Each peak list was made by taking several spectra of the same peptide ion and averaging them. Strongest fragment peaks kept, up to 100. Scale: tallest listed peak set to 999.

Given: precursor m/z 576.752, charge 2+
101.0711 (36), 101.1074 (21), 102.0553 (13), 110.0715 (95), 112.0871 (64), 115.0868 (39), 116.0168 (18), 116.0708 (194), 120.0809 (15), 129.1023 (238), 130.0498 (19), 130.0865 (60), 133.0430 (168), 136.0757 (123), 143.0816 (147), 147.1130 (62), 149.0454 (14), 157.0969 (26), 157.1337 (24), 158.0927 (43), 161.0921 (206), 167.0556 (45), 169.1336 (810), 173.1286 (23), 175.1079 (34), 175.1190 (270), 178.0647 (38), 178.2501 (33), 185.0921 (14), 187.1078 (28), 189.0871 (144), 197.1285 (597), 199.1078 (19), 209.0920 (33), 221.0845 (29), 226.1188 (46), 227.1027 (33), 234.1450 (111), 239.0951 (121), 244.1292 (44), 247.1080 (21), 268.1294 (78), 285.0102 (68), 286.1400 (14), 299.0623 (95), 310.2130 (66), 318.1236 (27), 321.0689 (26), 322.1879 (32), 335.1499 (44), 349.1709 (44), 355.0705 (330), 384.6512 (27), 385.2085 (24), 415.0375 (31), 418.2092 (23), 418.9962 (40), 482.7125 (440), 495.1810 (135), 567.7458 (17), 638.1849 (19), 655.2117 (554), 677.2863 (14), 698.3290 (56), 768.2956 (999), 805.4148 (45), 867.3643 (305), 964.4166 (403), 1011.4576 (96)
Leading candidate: STPVIC[+57.0215]C[+57.0215]C[+57.0215]R - 99%
Formula: C44H77N15O15S3
Calculated mass: 1151.4886 Da
Matched intensity: 67%
Bonds covered: 7 of 8
Peak labels:
768.2956,y5
169.1336,PV-CO internal
197.1285,PV internal
655.2117,y4
482.7125,y7++
964.4166,y7
867.3643,y6
175.1190,y1
161.0921,a2
133.0430,imm C(cam)
189.0871,b2
495.1810,y3
268.1294,b3-H2O
310.2130,PVI internal
112.0871,imm R-NH3
335.1499,y2
158.0927,y1-NH3
318.1236,y2-NH3
384.6512,y5++
321.0689,C[+57.0215]C[+57.0215] internal
385.2085,b4
638.1849,y4-NH3
199.1078,TP internal
567.7458,prec-H2O++
286.1400,b3

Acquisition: Sample species: Homo sapiens. MS2 fragmentation method: HCD.